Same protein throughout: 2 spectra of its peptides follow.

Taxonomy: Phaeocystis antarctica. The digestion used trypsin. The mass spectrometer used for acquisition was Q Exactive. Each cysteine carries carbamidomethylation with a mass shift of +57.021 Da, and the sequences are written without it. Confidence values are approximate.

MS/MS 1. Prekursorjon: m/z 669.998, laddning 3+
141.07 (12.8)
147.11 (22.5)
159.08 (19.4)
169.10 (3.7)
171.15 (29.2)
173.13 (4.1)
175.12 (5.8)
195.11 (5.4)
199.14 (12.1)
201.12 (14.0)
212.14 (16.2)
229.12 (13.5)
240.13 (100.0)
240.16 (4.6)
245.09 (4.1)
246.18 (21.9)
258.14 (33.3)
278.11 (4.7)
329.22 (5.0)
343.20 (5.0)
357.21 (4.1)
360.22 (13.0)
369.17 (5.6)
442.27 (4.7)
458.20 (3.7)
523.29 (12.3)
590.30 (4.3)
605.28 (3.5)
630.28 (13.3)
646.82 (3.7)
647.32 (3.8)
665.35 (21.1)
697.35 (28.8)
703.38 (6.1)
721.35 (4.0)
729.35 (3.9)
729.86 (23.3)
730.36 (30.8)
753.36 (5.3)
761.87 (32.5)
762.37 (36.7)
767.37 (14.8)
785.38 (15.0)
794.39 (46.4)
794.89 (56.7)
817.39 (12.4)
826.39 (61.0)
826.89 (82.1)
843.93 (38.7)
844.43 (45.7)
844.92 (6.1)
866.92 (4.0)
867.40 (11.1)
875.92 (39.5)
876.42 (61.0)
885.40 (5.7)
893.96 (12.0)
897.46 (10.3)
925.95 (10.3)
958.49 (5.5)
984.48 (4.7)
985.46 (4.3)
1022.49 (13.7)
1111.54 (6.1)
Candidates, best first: {"GTVVEETNRPGTPM(ox)YNVK": 0.99}
Peak labels: 240.13: b3-H2O, 826.89: y14 2+ iso1, 876.42: y15 2+ iso1, 826.39: y14 2+, 794.89: y14-CH4SO 2+ iso1, 794.39: y14-CH4SO 2+, 844.43: y15-CH4SO 2+ iso1, 875.92: y15 2+, 843.93: y15-CH4SO 2+, 762.37: y13 2+ iso1, 258.14: b3, 761.87: y13 2+, 171.15: internal VV-CO, 697.35: y12 2+, 147.11: y1, 246.18: y2, 665.35: y12-CH4SO 2+, 159.08: b2, 767.37: y6, 201.12: internal TV, 1022.49: y9, 229.12: internal VE, 360.22: y3, 141.07: b2-H2O, 817.39: y14-H2O 2+, 523.29: y4, 199.14: internal VV, 867.40: y15-NH3 2+, 703.38: y6-CH4SO, 753.36: y13-NH3 2+, 329.22: a4, 343.20: y3-NH3, 278.11: internal YN, 173.13: internal TV-CO, 245.09: internal PM(ox), 357.21: b4, 866.92: y15-H2O 2+, 646.82: y11 2+

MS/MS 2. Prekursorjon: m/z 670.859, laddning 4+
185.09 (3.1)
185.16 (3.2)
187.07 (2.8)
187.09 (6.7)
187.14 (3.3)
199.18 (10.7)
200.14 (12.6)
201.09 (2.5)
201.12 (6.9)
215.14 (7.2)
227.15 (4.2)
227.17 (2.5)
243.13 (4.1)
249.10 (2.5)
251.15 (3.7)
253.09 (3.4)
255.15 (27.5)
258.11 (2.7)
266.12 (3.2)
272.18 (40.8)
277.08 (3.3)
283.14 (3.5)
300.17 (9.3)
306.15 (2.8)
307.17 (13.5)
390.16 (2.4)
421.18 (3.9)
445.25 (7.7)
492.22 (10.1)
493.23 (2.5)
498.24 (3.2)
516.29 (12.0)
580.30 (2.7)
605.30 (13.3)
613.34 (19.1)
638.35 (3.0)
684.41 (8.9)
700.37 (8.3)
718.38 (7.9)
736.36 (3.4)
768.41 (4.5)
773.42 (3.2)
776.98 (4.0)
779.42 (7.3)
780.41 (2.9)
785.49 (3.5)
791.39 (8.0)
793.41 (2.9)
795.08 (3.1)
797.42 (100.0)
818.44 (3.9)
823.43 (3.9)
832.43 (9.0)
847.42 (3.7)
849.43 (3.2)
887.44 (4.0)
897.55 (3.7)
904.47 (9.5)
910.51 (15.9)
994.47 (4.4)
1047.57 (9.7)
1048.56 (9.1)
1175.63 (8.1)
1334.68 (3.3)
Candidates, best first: {"WLPAHDALLEM(ox)LVQHLPSPAAAQR": 0.99}
Peak labels: 797.42: y8, 272.18: a2, 613.34: y6, 910.51: y9, 307.17: y6 2+, 605.30: internal PAHDAL, 516.29: y5, 199.18: internal LL-CO, 492.22: internal PAHDA, 1047.57: y10, 904.47: b8, 300.17: b2, 832.43: y15 2+, 700.37: y7, 1175.63: y11, 791.39: b7, 445.25: y4, 779.42: y8-H2O, 215.14: internal LE-CO, 243.13: internal LE, 823.43: y15-H2O 2+, 421.18: internal PAHD, 251.15: internal HL, 253.09: internal HD, 277.08: internal EM(ox), 266.12: internal QH, 185.09: internal PS, 793.41: b22 3+, 187.07: internal DA, 306.15: internal PAH, 227.17: internal LL

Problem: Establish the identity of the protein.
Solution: Tr-type G domain-containing protein (PANT1444_LOCUS1157, A0A7S0E0A0).

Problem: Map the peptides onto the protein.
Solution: WLPAHDALLEMLVQHLPSPAAAQR (325-348), GTVVEETNRPGTPMYNVK (760-777).

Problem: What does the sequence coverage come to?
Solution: A total of 42 of 849 residues (5%).